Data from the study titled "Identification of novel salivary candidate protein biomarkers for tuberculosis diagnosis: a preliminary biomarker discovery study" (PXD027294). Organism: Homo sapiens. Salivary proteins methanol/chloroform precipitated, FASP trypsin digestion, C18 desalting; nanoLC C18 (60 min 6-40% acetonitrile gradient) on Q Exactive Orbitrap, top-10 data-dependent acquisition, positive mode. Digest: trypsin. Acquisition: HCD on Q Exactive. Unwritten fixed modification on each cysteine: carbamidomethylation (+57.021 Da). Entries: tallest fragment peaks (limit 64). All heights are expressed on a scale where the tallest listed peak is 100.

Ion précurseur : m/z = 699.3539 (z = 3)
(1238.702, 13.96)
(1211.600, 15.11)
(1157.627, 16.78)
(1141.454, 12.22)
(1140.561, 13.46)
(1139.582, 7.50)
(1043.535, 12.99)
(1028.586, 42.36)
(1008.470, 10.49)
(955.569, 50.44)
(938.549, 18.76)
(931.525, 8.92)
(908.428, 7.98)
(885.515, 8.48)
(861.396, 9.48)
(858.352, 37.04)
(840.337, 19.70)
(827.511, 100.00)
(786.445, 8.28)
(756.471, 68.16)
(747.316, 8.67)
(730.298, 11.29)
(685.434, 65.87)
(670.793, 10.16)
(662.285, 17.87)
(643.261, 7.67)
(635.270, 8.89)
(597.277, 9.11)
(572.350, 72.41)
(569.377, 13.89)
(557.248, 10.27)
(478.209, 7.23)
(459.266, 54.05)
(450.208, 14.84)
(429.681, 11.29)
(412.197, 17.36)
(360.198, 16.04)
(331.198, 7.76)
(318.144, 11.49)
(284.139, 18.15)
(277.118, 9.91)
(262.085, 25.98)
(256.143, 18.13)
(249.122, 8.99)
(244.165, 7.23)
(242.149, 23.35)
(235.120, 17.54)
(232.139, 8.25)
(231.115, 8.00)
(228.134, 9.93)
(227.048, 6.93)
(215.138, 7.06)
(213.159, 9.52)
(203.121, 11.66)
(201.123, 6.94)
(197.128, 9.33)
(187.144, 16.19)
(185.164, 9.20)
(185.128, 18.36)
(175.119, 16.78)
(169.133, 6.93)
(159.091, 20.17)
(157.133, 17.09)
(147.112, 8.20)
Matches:
  TCFPHSQPWQAALLVQGR: 99%
Monoisotopic mass: 2095.0422 Da; Error: -1.1 ppm; Cleavages seen: 14 of 17; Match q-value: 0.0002; From protein: Kallikrein-13 (KLK13, Q9UKR3); Location: 41-58; Precursor neutral mass: 2095.040 Da
Assigned peaks:
| m/z | ion |
|---|---|
| 827.511 | y_8 |
| 572.350 | y_5 |
| 756.471 | y_7 |
| 685.434 | y_6 |
| 459.266 | y_4 |
| 955.569 | y_9 |
| 858.352 | b_7 |
| 262.085 | b_2 |
| 159.091 | imm W |
| 840.337 | b_7-H2O |
| 938.549 | y_9-NH3 |
| 185.128 | internal AL |
| 284.139 | internal PW |
| 256.143 | internal PW-CO |
| 662.285 | b_11-NH3^2 |
| 235.120 | internal PH |
| 412.197 | internal QPW |
| 157.133 | internal AL-CO |
| 175.119 | y_1 |
| 360.198 | y_3 |
| 450.208 | internal PHSQ |
| 1238.702 | y_11 |
| 429.681 | b_7^2 |
| 730.298 | b_6 |
| 670.793 | b_11^2 |
| 228.134 | internal VQ |
| 213.159 | internal LV |
| 185.164 | internal LV-CO |
| 635.270 | b_10^2 |
| 232.139 | y_2 |
| 643.261 | b_5 |
| 478.209 | b_8^2 |